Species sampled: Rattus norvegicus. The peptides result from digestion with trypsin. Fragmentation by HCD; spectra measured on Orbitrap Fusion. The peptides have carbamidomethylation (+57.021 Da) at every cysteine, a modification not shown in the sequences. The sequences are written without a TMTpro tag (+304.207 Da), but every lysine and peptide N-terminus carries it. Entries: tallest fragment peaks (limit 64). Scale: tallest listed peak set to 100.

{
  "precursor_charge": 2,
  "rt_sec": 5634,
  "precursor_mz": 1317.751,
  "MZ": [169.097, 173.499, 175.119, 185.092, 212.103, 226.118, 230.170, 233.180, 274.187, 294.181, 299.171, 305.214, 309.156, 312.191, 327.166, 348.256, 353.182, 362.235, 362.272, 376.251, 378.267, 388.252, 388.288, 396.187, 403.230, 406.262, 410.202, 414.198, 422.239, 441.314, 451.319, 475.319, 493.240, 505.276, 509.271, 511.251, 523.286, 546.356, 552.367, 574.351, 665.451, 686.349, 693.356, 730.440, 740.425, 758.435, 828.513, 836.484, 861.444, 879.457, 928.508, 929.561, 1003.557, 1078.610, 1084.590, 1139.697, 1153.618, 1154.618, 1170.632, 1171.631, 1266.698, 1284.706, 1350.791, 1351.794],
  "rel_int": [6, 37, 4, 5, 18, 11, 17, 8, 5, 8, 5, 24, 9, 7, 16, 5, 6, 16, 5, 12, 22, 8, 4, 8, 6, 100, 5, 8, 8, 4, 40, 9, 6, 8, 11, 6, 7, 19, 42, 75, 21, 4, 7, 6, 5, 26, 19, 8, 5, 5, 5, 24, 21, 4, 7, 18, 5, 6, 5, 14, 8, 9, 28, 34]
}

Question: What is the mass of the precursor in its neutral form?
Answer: The value is 2633.487 Da, the product of (m/z − 1.00728) and 2.

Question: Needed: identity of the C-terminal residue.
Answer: K = lysine.

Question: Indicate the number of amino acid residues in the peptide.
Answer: Number of residues: 19.

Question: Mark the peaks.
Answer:
451.319: y1
552.367: y2
665.451: y3
828.513: y4
929.561: y5
1139.697: y7
1350.791: y9
406.262: b1
574.351: b3
758.435: b5
1084.590: b8
1171.631: b9
1284.706: b10
740.425: b5-H2O
1153.618: b9-H2O
1266.698: b10-H2O
378.267: a1
475.319: a2
546.356: a3
730.440: a5
169.097: internal PA
185.092: internal PS
212.103: internal PN
226.118: internal PQ
294.181: internal PIT-H2O
309.156: internal PNP
312.191: internal PIT
327.166: internal PQT
353.182: internal PAPS
410.202: internal PSPQ
414.198: internal SPQT
422.239: internal IPNP
511.251: internal PSPQT
523.286: internal PNPIT
686.349: internal PNPITY
305.214: intact tag
1154.618: b9-H2O 13C
1351.794: y9 13C

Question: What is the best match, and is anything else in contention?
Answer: TPAPSPQTSIPNPITYLTK
Estimated confidence: near certain

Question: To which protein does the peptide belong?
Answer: NADH dehydrogenase [ubiquinone] 1 beta subcomplex subunit 10 (Ndufb10, A6HCX0), residues 17 to 35.